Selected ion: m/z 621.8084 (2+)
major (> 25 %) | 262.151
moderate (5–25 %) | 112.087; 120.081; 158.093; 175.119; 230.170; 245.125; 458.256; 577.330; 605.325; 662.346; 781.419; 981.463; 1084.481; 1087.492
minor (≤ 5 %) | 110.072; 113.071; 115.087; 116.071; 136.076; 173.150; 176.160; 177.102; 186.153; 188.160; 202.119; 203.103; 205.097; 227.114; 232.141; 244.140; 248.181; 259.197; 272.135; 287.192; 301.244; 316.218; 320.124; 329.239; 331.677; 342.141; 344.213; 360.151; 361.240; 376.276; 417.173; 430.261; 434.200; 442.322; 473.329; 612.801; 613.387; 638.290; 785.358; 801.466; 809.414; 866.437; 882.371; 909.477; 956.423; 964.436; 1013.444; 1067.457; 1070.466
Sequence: [+229.1629]-GGNFGFGDSR - 0.99
Mods: a TMT 6/10/11-plex tag on the N-terminus
Formula: C51[13C]4H80N15[15N]O17
Monoisotopic mass: 1241.5992 Da
Mass error: +2.5 ppm
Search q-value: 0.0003
Protein: Heterogeneous nuclear ribonucleoproteins A2/B1 (HNRNPA2B1, P22626)
Taxon: Homo sapiens
Observed mass: 1241.602 Da
Order not fixed by the main ion series: none
Annotated peaks: 112.087 is imm(R-NH3), 120.081 is imm(F), 158.093 is y1-NH3, 175.119 is y1, 177.102 is internal FG-CO, 205.097 is internal FG, 230.170 is intact tag, 244.140 is y2-H2O, 245.125 is y2-NH3, 259.197 is a1, 262.151 is y2, 287.192 is b1, 316.218 is a2, 320.124 is internal FGD, 344.213 is b2, 360.151 is y3-NH3, 417.173 is y4-NH3, 430.261 is a3, 434.200 is y4, 458.256 is b3, 577.330 is a4, 605.325 is b4, 612.801 is prec-H2O++, 638.290 is y6, 662.346 is b5, 781.419 is a6, 785.358 is y7, 809.414 is b6, 866.437 is b7, 882.371 is y8-NH3, 956.423 is y9, 964.436 is b8-NH3, 981.463 is b8

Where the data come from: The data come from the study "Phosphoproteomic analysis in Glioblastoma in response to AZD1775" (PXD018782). Source organism: Homo sapiens. The peptides result from digestion with trypsin. Fragmentation | HCD.